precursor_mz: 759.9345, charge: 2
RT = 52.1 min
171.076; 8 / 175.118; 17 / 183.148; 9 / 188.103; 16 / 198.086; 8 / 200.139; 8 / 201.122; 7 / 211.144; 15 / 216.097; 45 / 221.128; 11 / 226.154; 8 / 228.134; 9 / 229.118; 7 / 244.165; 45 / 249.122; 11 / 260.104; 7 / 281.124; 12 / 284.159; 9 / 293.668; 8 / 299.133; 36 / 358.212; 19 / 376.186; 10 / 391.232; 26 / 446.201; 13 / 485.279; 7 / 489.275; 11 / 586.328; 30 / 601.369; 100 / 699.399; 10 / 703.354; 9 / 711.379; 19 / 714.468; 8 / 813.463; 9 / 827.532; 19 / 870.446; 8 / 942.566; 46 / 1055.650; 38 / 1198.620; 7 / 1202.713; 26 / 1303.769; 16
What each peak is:
  244.165 y2
  391.232 y3
  601.369 y5
  827.532 y7
  942.566 y8
  1055.650 y9
  1202.713 y10
  1303.769 y11
  216.097 b2
  226.154 y2-H2O
  198.086 b2-H2O
  299.133 b3-H2O
  446.201 b4-H2O
  188.103 a2
  183.148 IP-CO internal
  201.122 LD-CO internal
  211.144 IP internal
  221.128 TF-CO internal
  229.118 LD internal
  249.122 TF internal
  358.212 PIF internal
  376.186 FLD internal
Rank 1: NTTFLDLIPIFPK
Confidence in the match: near certain
PTMs: none
Chemical formula: C74H115N15O19
Precursor mass error: +3.3 ppm
Intensity explained: 73%
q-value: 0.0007
Specificity: one end was not made by the enzyme
Stretches of unproven order: N1-T2, P9-I10, P12-K13

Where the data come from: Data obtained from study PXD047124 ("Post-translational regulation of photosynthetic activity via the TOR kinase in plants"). Sampled organism(s): Nicotiana benthamiana. Agroinfiltrated leaves; biotin-labelled proteins enriched on streptavidin beads, or GFP-fusions immunoprecipitated with anti-GFP nanobody beads; on-bead or S-trap trypsin digestion; C18 nanoLC, Q Exactive Plus positive mode, top-10 DDA. Sample details: material: leaf; treatment: AZD-8055 (TOR inhibitor); dose: 10 µM. Protease for the digest: trypsin. Tandem mass spectra were obtained by HCD.